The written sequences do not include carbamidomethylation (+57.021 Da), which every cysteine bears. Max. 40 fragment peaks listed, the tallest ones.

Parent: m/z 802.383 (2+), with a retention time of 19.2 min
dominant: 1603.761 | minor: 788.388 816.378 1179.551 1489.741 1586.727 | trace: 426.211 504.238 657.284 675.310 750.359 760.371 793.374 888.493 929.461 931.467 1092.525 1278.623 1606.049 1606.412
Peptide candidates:
#1 NPNVSYLPSGAGGEGGK: 90%
PTMs: none; Molecular formula: C68H106N20O25; Theoretical neutral mass: 1602.7638 Da; Matched intensity: 83%; Bonds covered: 6 of 16; Source protein: Prohibitin (PDIGIT_LOCUS14069, A0A9W4UQ39); Order not fixed by the main ion series: N1-N3, P8-A11, G12-K17
Assigned peaks:
y6 504.238
b6 675.310
b7 788.388
p-H2O^2 793.374
y10 816.378
y11 929.461
y12 1092.525
y13 1179.551
y14 1278.623
p 1603.761

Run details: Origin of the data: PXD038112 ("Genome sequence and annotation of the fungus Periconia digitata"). The sample was taken from Periconia digitata. Sample conditions: strain: Y3 (CNCM I-4278); material: mycelium. Protein digestion was performed with trypsin. Source instrument: timsTOF Pro.